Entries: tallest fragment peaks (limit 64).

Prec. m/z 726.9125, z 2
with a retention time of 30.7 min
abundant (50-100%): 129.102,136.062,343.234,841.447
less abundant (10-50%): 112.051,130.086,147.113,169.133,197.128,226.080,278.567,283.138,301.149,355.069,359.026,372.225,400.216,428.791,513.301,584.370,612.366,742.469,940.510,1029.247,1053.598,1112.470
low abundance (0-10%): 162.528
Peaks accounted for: y1 +K at 147.113, y3 +PV at 343.234, y8 at 841.447, y9 +V at 940.510, y10 +I at 1053.598, b3 +KGD at 301.149, b4 +V at 400.216, b5 +I at 513.301, b6 +V at 612.366, y1-H2O at 129.102, y1-NH3 at 130.086, b3-H2O at 283.138, a6 at 584.370, internal-PV-CO at 169.133, internal-PV at 197.128
Assignment: KGDVIVGANQQPVK
Certainty: fairly high, 90%
PTMs: none
Precursor mass error: +0.6 ppm
Bonds covered: 6 of 13
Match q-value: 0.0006
Residues whose order the peaks leave open: K1-D3, G7-Q11, P12-V13

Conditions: Runs appear to be phosphoproteomic analyses (HAMMOC phosphopeptide enrichment) of Klebsiella pneumoniae and a magA-related sample. Phosphopeptide enrichment by HAMMOC; proteomics LC-MS/MS processed with MaxQuant. Protease used: trypsin.